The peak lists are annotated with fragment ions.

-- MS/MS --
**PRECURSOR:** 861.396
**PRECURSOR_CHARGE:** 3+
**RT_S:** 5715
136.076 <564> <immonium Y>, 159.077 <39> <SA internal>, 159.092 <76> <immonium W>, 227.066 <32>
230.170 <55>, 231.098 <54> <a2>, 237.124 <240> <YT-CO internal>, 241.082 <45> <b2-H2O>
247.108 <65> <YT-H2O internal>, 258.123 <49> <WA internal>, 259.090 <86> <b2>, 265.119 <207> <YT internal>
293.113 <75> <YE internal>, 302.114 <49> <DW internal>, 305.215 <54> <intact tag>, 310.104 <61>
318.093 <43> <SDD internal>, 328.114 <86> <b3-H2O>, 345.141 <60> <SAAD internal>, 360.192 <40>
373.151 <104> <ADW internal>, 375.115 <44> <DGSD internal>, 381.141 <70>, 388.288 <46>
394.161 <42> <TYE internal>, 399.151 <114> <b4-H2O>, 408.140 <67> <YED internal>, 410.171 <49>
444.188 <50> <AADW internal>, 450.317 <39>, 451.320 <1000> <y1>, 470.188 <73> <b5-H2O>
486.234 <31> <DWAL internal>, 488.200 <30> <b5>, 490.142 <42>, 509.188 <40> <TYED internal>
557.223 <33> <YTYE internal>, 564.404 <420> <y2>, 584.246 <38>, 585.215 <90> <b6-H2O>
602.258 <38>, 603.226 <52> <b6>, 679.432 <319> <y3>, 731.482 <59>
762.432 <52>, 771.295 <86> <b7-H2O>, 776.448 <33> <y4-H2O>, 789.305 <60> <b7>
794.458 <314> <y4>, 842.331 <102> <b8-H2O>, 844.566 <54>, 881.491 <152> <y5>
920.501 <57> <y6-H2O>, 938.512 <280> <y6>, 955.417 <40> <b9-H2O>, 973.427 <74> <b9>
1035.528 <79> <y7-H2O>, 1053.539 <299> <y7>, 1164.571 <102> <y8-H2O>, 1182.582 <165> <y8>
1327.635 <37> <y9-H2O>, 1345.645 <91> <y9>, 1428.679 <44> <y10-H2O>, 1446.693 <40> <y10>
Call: EESAADWALYTYEDGSDDLK(tmtpro), 99%
Elemental formula: C107[13C]7H165N23[15N]2O43 | Theoretical neutral mass: 2581.1669 Da | Intensity explained: 90% | Bonds covered: 15 of 19 | Source protein: Drebrin (Dbn1, Q07266) | Position in protein: 23-42 | Precursor neutral mass: 2581.166 Da | Order taken from the database: S3-A5, A8-L9

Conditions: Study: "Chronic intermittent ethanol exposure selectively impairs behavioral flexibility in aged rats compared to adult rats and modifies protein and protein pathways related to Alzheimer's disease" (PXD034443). Species of origin: Rattus norvegicus. Conditions of this sample: material: hippocampus; time: young adult (8 weeks old at start); tmt mix: ethanol gavage and water gavage rats; fraction: 3. Enzyme: trypsin. MS instrument: Q Exactive HF.